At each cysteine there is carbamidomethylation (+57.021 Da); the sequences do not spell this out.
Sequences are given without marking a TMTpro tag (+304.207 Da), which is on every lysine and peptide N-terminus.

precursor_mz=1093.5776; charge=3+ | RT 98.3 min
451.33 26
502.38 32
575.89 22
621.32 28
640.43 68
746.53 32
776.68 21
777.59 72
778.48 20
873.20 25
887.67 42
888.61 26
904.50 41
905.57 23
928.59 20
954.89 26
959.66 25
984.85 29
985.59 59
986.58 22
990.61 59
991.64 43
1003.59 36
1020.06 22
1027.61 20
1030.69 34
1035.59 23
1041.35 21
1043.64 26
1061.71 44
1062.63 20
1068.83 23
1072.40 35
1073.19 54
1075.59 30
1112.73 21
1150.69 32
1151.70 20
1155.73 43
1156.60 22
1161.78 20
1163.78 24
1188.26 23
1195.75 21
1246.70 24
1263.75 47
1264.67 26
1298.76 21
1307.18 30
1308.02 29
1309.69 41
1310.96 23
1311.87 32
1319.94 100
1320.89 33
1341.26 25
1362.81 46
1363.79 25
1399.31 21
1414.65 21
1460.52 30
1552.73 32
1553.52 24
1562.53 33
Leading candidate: TNTPADVFIVFTDNETFAGGVHPAIALR at M+1
Confidence: 85%
Close rivals: nothing close
PTMs: only the fixed ones | Molecular formula: C143[13C]7H230N36[15N]2O44 | Theoretical neutral mass: 3276.7104 Da | Protein match: RNA-binding protein RO60 (RO60, P10155) | Protein positions: 457-484 | Protein's organism: Homo sapiens
Explained peaks:
b2-H2O or b7 2+	502.38
b8 2+	575.89
b3	621.32
y6	640.43
y7	777.59
y7 iso1	778.48
b6	904.50
b6 iso1	905.57
y10	990.61
y10 iso1	991.64
b7	1003.59
b16 2+	1035.59
y11-H2O	1043.64
y11	1061.71
y11 iso1	1062.63
b8	1150.69
b8 iso1	1151.70
b9-NH3	1246.70
b9	1263.75
b9 iso1	1264.67
y13	1309.69
b22 2+	1319.94
b10	1362.81
b10 iso1	1363.79
b25 2+	1460.52
y15 or b27 2+	1552.73

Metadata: The analysed material came from Homo sapiens. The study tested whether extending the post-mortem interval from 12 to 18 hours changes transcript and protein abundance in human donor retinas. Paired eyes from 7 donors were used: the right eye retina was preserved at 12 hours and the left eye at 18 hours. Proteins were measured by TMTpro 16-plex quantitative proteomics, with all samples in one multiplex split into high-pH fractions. Sample conditions: material: retina (macular punch inferior to fovea); mixed in multiplex: post-mortem interval 12 h and 18 h, 7 donors; fraction: high pH fraction 30% acetonitrile. Proteolysis was carried out with trypsin. Acquisition details: instrument Orbitrap Eclipse, fragmentation CID. Fragment masses are of low resolution, good to about 0.5 m/z.